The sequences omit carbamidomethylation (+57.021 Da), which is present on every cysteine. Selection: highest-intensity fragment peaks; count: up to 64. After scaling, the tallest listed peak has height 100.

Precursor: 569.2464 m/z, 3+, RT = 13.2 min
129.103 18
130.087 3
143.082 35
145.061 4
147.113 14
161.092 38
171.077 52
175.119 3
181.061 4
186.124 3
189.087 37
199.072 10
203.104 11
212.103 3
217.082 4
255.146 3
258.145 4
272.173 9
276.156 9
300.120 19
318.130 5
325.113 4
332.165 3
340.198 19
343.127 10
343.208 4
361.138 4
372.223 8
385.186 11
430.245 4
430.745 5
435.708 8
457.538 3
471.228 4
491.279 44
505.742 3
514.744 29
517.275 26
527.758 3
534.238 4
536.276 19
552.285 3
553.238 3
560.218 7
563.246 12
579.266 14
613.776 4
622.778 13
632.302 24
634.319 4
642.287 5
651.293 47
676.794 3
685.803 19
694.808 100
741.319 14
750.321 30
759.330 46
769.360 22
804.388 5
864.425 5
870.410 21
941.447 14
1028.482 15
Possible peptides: {"STESGSESATHDSSAPR": "99%"}
Modified residues: none
Theoretical neutral mass: 1704.7187 Da
Precursor error: -0.8 ppm
Matched intensity: 71%
Bond coverage: 15 of 16
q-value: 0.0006
Measured neutral mass: 1704.717 Da
Termini: one end was not made by the enzyme
Explained peaks: 145.06 -> internal SG; 161.09 -> a(2); 171.08 -> b(2)-H2O; 175.12 -> y(1); 189.09 -> b(2); 199.07 -> internal ES-H2O; 217.08 -> internal ES; 255.15 -> y(2)-NH3; 272.17 -> y(2); 300.12 -> b(3)-H2O; 318.13 -> b(3); 343.21 -> y(3); 361.14 -> internal ESGS; 385.19 -> y(7)²⁺; 430.25 -> y(4); 435.71 -> y(8)²⁺; 471.23 -> y(9)²⁺; 505.74 -> y(10)-H2O²⁺; 514.74 -> y(10)²⁺; 517.28 -> y(5); 563.25 -> p-H2O³⁺; 579.27 -> y(11)²⁺; 613.78 -> y(12)-H2O²⁺; 622.78 -> y(12)²⁺; 632.30 -> y(6); 642.29 -> y(13)-H2O²⁺; 651.29 -> y(13)²⁺; 685.80 -> y(14)-H2O²⁺; 694.81 -> y(14)²⁺; 750.32 -> y(15)-H2O²⁺; 759.33 -> y(15)²⁺; 769.36 -> y(7); 870.41 -> y(8); 941.45 -> y(9); 1028.48 -> y(10)

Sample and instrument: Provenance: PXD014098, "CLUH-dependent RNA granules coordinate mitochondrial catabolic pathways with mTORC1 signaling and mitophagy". The biological material was derived from Mus musculus. Conditions of this sample: material: primary hepatocytes; genotype: liver-specific Cluh knockout. Enzyme used for proteolysis: trypsin. Spectra were recorded on Q Exactive using HCD fragmentation.